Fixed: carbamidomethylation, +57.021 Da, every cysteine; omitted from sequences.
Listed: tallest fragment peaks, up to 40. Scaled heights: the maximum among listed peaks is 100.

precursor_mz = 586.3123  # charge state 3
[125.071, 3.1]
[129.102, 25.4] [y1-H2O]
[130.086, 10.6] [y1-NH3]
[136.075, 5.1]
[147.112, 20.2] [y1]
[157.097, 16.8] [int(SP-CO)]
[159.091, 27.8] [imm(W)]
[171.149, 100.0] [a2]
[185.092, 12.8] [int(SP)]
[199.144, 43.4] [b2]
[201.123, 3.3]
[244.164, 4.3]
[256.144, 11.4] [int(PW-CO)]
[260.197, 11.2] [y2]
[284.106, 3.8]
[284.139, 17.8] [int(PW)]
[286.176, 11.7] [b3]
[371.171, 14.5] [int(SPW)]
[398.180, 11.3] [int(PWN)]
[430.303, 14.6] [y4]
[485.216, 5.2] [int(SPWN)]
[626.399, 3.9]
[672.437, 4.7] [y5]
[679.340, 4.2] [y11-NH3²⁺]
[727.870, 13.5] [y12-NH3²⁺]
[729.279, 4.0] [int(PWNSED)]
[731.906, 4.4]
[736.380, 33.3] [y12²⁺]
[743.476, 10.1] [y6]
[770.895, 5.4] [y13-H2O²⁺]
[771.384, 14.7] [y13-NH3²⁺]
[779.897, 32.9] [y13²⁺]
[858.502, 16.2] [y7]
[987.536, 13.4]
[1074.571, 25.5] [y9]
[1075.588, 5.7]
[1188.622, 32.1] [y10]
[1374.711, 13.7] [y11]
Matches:
1. VVSPWNSEDAK(gg)GLIK [very strong]
Elemental formula: C78H125N21O25; Monoisotopic mass: 1755.9155 Da; Bond coverage: 11 of 14; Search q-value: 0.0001; Observed mass: 1755.915 Da; Order not shown by the fragments: S7-E8, G12-L13

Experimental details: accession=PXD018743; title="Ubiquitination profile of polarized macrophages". Organism of origin: Mus musculus. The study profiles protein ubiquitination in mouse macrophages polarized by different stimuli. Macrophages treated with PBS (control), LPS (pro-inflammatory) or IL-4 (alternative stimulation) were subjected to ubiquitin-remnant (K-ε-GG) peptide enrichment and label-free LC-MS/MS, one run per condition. For digestion, trypsin was used. Acquired on Q Exactive with HCD.